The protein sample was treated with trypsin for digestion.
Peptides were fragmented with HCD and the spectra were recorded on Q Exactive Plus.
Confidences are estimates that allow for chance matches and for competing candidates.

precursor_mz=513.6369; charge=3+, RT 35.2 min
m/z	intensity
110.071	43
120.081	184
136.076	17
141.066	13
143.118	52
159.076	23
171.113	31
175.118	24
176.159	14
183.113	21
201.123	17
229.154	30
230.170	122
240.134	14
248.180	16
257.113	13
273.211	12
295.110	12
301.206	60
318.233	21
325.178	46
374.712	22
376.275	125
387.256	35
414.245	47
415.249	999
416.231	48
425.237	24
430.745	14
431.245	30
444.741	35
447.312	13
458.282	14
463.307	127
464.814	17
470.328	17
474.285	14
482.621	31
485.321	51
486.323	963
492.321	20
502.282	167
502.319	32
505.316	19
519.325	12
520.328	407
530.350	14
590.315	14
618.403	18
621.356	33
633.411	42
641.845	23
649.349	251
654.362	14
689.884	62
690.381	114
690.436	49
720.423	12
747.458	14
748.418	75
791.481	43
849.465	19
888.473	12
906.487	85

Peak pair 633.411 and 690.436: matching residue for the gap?
The spacing comes out at 57.025. That corresponds to glycine (G), residue mass 57.021.

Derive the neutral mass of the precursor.
1537.889 Da, the result of (m/z minus 1.00728) times 3.

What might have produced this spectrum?
[TMT6plex]-SNAFVTGLGSK[TMT6plex]
Certainty: confident

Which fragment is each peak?
120.08 imm(F); 230.17 intact tag; 376.28 y1; 431.25 b2; 463.31 y2; 474.29 a3; 502.28 b3; 502.32 y3-18; 520.33 y3; 621.36 a4; 633.41 y4; 649.35 b4; 690.44 y5; 720.42 a5; 748.42 b5; 791.48 y6; 849.47 b6; 888.47 b7-18; 906.49 b7

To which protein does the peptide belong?
M48 family peptidase (DQK91_03655, A0A6P1ZKD8), residues 254 to 264 (not unique: other genes encoding it, 1).